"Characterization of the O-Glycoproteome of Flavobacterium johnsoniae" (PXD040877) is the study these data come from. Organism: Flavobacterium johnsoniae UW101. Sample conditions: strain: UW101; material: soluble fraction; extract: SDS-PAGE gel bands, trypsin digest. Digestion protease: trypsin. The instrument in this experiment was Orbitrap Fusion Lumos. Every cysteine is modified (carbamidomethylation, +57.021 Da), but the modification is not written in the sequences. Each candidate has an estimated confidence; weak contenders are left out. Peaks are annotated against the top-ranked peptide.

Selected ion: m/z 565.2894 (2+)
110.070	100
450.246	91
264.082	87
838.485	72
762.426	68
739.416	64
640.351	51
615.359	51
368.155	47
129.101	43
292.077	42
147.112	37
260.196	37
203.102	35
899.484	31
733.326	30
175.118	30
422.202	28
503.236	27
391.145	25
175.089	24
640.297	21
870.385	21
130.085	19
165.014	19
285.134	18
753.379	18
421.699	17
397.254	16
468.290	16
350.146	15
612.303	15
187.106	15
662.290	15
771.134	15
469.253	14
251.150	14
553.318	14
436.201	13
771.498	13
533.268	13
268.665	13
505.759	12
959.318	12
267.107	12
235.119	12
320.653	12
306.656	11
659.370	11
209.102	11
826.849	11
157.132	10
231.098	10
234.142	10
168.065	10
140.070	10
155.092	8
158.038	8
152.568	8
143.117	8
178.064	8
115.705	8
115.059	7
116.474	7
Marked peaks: 110.070 = imm. H, 129.101 = y1-H2O, 130.085 = y1-NH3, 147.112 = y1, 203.102 = a2, 209.102 = int AH, 231.098 = b2, 251.150 = int HL, 260.196 = y2, 267.107 = int EH, 285.134 = int HF, 350.146 = b3-H2O, 368.155 = b3, 397.254 = y3, 450.246 = y7++, 468.290 = y4, 469.253 = int FAHL, 503.236 = int HFFA, 505.759 = y8-H2O++, 615.359 = y5, 662.290 = b5, 733.326 = b6, 762.426 = y6, 870.385 = b7, 899.484 = y7
Proposed peptide: TEHFFAHLK
Estimated probability: 0.99
Competing matches: n/a
Formula: C54H76N14O13; Precursor error: -6.5 ppm; Bonds covered: 7 of 8; Protein: Cl-channel, voltage-gated family protein (Fjoh_4402, A5FBK4); Location: 262-270; Protein's organism: Flavobacterium johnsoniae; Observed mass: 1128.564 Da; Order taken from the database: T1-E2